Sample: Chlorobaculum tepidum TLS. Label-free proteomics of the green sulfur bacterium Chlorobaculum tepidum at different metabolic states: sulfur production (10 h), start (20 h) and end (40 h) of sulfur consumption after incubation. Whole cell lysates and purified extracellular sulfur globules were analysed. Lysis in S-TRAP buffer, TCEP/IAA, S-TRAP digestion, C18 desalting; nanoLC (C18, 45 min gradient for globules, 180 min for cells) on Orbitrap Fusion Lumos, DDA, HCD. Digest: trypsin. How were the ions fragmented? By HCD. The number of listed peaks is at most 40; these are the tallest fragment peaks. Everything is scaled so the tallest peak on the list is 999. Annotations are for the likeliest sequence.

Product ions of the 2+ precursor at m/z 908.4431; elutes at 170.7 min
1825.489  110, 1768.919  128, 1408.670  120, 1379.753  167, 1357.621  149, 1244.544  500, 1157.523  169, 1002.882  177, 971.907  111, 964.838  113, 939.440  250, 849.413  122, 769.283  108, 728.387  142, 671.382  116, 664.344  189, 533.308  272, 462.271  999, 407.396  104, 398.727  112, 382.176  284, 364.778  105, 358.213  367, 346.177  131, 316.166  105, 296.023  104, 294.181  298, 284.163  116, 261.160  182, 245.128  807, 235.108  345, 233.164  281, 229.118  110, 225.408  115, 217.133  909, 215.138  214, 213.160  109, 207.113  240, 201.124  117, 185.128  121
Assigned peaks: 215.14 (b2); 294.18 (y2); 316.17 (internal PAF); 346.18 (internal TPF); 358.21 (internal PFI); 462.27 (y4); 533.31 (y5); 664.34 (y6); 728.39 (b7-H2O); 939.44 (y9); 1157.52 (y11); 1244.54 (y12); 1357.62 (y13)
ID: LTPFISSMGSMMAPAFK
ID confidence: confident
PTMs: none | Formula: C82H130N18O22S3 | Monoisotopic mass: 1814.8769 Da | Precursor error: -2.9 ppm | Explained intensity: 41% | Protein match: Heat shock protein, Hsp20 family (CT1970, Q8KB28) | Residues: 22-38 | Neutral mass: 1814.872 Da | Residues whose order the peaks leave open: L1-T2, P3-F4, S7-M8, G9-M11, P14-A15, F16-K17